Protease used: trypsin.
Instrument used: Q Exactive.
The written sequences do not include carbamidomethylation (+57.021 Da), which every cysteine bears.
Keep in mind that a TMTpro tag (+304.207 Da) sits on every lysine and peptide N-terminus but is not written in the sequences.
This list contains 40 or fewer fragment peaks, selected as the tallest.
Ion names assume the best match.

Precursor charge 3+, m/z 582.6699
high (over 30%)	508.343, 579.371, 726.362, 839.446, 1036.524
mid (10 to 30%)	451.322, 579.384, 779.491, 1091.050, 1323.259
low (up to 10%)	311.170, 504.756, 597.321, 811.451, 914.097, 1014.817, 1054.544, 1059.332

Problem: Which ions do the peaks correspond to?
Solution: 451.322 y1 +K, 508.343 y2 +G, 579.384 y3 +A, 779.491 y5 +SL, 597.321 b2 +YE, 726.362 b3 +E, 839.446 b4 +L, 1054.544 b6 +QS, 1036.524 b6-H2O, 811.451 a4

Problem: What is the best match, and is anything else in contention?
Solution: YEELQSLAGK, probability 0.98

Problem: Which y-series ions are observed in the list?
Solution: y1, y2, y3 and y5.